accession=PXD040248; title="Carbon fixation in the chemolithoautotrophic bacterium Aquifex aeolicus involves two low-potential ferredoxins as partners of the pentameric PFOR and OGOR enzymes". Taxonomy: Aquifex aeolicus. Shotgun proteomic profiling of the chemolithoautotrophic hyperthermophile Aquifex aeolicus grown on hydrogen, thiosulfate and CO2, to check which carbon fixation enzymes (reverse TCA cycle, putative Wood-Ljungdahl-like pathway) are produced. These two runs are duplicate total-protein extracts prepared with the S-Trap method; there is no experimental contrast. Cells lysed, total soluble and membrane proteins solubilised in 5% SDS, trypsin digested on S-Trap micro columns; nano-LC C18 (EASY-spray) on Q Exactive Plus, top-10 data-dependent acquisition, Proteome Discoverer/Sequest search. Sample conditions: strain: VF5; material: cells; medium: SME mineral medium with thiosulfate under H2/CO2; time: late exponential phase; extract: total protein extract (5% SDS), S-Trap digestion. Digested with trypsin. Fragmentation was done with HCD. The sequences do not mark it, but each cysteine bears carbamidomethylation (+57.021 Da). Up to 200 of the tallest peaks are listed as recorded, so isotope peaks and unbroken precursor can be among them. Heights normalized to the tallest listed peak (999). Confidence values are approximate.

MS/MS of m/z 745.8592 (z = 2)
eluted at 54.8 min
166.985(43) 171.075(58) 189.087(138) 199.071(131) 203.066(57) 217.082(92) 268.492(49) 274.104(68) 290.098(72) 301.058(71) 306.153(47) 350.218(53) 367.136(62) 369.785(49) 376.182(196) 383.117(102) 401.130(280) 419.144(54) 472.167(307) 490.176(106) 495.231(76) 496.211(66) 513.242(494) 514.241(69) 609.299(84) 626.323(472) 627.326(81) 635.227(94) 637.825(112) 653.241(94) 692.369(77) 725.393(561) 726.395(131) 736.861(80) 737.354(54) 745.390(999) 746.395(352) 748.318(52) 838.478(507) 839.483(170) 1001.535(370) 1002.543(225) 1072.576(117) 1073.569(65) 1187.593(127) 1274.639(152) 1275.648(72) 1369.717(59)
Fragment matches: 189.09 a2, 199.07 b2-H2O, 203.07 int SD, 217.08 b2, 274.10 int SDA, 290.10 int SSD, 350.22 int VIH, 367.14 int HND, 376.18 y3, 401.13 b4-H2O, 419.14 b4, 472.17 b5-H2O, 490.18 b5, 495.23 y4-H2O, 496.21 y4-NH3, 513.24 y4, 514.24 y4 isotope, 609.30 y5-NH3, 626.32 y5, 627.33 y5 isotope, 635.23 b6-H2O, 637.83 y11^2, 653.24 b6, 725.39 y6, 726.40 y6 isotope, 736.86 precursor-H2O^2, 748.32 b7-H2O, 838.48 y7, 839.48 y7 isotope, 1001.54 y8, 1002.54 y8 isotope, 1072.58 y9, 1187.59 y10, 1274.64 y11, 1275.65 y11 isotope
Rank 1: ESSDAYIVIHNDK
Match confidence: confident, 99%
Molecular formula: C64H99N17O24
Calculated mass: 1489.7049 Da
Precursor error: -0.7 ppm
Explained intensity: 74%
Bond coverage: 9 of 12
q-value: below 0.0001
Organism: Aquifex aeolicus
Stretches of unproven order: E1-S2, N11-K13